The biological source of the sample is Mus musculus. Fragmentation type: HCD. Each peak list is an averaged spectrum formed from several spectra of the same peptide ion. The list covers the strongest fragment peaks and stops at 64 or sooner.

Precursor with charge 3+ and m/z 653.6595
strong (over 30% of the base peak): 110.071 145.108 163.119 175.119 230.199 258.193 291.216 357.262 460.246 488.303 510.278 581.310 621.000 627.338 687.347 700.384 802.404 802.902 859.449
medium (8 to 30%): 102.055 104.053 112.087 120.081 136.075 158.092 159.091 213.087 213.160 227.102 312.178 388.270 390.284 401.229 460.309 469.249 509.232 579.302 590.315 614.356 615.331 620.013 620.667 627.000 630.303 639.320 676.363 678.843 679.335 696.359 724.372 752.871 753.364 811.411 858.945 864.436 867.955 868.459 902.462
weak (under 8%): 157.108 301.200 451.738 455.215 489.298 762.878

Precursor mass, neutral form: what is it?
1957.957 Da, which is the difference m/z − 1.00728 multiplied by 3.

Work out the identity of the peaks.
145.108 intact tag | 175.119 y(1) | 357.262 b(2) | 581.310 y(10)-H3PO4^2 | 510.278 y(4) | 110.071 imm H | 621.000 precursor-H3PO4^3 | 488.303 b(3) | 258.193 b(1) | 802.902 y(14)-H3PO4^2 iso1 | 687.347 y(12)-H3PO4^2 | 460.246 y(8)-H3PO4^2 | 230.199 a(1) | 802.404 y(14)-H3PO4^2 | 700.384 b(5) | 312.178 y(2) | 213.087 int(PD) | 102.055 imm E | 460.309 a(3) | 104.053 imm M | 112.087 imm R-NH3 | 509.232 y(8)^2 | 227.102 int(EP) | 630.303 y(10)^2 | 676.363 b(11)-H3PO4^2 | 752.871 y(13)-H3PO4^2 | 579.302 y(5)-H3PO4 | 158.092 y(1)-NH3 | 455.215 int(PDLE) | 489.298 b(3) iso1 | 157.108 y(1)-H2O

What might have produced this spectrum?
  [iTRAQ4plex]-IVMPDLEPSRS[Phospho]PTHR | 95%

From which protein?
NK-tumor recognition protein (Nktr, P30415), residues 460 to 474.